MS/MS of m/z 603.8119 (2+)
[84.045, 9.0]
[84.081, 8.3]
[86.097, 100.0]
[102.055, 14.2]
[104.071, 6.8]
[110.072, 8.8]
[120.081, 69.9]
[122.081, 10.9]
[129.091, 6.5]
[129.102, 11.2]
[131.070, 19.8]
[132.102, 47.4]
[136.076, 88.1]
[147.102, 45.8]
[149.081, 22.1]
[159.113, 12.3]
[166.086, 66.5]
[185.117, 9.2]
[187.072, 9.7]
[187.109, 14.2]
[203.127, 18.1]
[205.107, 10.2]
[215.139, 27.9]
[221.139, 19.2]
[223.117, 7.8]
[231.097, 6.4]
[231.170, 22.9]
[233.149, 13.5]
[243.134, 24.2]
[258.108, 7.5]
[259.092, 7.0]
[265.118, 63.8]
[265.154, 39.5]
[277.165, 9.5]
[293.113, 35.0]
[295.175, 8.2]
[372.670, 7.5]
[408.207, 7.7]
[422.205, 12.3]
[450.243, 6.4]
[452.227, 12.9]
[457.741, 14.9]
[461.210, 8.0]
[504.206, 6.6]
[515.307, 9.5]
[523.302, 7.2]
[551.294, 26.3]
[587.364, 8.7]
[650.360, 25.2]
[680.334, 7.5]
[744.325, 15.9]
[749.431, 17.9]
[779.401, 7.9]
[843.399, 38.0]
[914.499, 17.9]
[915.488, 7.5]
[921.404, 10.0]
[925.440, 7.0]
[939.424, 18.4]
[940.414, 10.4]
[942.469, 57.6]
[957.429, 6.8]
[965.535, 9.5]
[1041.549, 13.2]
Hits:
1) YESINHVVVF | confident
PTMs: none
Formula: C57H83N13O16
Mass error: +1.0 ppm
Bond coverage: 5 of 9
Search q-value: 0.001
Protein: Protein Hikeshi (HIKESHI, Q53FT3)
Order not fixed by the main ion series: Y1-E2, S3-H6
Matched peaks:
[84.045, 9.0] [immonium E-18]
[84.081, 8.3] [?]
[86.097, 100.0] [immonium L/I]
[102.055, 14.2] [immonium E]
[104.071, 6.8] [?]
[110.072, 8.8] [immonium H]
[120.081, 69.9] [immonium F]
[122.081, 10.9] [?]
[129.091, 6.5] [?]
[129.102, 11.2] [?]
[131.070, 19.8] [?]
[132.102, 47.4] [?]
[136.076, 88.1] [immonium Y]
[147.102, 45.8] [?]
[149.081, 22.1] [?]
[159.113, 12.3] [?]
[166.086, 66.5] [y_1]
[185.117, 9.2] [?]
[187.072, 9.7] [?]
[187.109, 14.2] [?]
[203.127, 18.1] [?]
[205.107, 10.2] [?]
[215.139, 27.9] [?]
[221.139, 19.2] [?]
[223.117, 7.8] [?]
[231.097, 6.4] [?]
[231.170, 22.9] [?]
[233.149, 13.5] [?]
[243.134, 24.2] [?]
[258.108, 7.5] [?]
[259.092, 7.0] [?]
[265.118, 63.8] [a_2]
[265.154, 39.5] [y_2]
[277.165, 9.5] [?]
[293.113, 35.0] [b_2]
[295.175, 8.2] [?]
[372.670, 7.5] [b_6^2+]
[408.207, 7.7] [?]
[422.205, 12.3] [b_7^2+]
[450.243, 6.4] [internal NHVV]
[452.227, 12.9] [internal SINH]
[457.741, 14.9] [?]
[461.210, 8.0] [?]
[504.206, 6.6] [?]
[515.307, 9.5] [?]
[523.302, 7.2] [?]
[551.294, 26.3] [?]
[587.364, 8.7] [?]
[650.360, 25.2] [?]
[680.334, 7.5] [?]
[744.325, 15.9] [b_6]
[749.431, 17.9] [?]
[779.401, 7.9] [?]
[843.399, 38.0] [b_7]
[914.499, 17.9] [y_8]
[915.488, 7.5] [?]
[921.404, 10.0] [?]
[925.440, 7.0] [b_8-17]
[939.424, 18.4] [?]
[940.414, 10.4] [?]
[942.469, 57.6] [b_8]
[957.429, 6.8] [?]
[965.535, 9.5] [?]
[1041.549, 13.2] [?]

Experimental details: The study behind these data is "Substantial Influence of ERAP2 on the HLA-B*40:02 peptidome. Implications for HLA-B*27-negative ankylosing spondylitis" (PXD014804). Taxonomy: Homo sapiens. The sample: strain: HMy2.C1R transfected with HLA-B*40:02; material: B lymphoblastoid cells; extract: HLA class I-bound peptides (W6/32 immunoaffinity, acid elution). These are peptides measured without any protease digest. The instrument was Q Exactive, and the fragmentation method was HCD.